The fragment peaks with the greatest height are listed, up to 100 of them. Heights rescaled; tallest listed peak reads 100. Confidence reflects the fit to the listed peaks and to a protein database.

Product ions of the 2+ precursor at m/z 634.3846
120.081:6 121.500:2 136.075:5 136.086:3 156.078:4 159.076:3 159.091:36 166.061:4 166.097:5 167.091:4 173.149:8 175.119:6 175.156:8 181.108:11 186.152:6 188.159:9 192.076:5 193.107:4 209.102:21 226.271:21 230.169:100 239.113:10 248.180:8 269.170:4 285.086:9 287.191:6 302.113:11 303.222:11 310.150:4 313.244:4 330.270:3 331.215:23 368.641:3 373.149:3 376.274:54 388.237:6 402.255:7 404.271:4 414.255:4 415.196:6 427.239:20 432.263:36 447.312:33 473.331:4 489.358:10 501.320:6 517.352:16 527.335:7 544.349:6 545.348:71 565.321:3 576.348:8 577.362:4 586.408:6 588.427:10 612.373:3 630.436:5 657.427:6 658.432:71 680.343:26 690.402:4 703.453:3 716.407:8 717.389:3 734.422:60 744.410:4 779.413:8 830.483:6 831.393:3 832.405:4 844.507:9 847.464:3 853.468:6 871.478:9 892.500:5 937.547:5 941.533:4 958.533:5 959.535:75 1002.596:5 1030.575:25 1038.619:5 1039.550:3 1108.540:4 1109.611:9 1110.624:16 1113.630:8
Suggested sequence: [TMT6plex]-TAYDVLK[TMT6plex]
Match confidence: 99%
Error: -3.4 ppm
Share of listed intensity explained: 25%
Protein: C-myc promoter-binding protein (DENND4A, Q7Z401)
Position in protein: 792-798
Species: Homo sapiens
Neutral mass: 1266.755 Da
Stretches of unproven order: none
Matched peaks: 136.075: imm. Y; 230.169: tag ion; 303.222: a1; 331.215: b1; 376.274: y1; 402.255: b2; 489.358: y2; 565.321: b3; 588.427: y3; 680.343: b4; 703.453: y4; 779.413: b5; 892.500: b6; 937.547: y6

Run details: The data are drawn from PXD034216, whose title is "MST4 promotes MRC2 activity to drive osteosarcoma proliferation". The sample was sourced from Homo sapiens. Recorded for this sample: strain: SaOS-2; material: osteosarcoma cells; tmt mix: MST4 overexpression and empty vector control, three replicates each. The protease used was trypsin. Instrument = Orbitrap Fusion; fragmentation = HCD.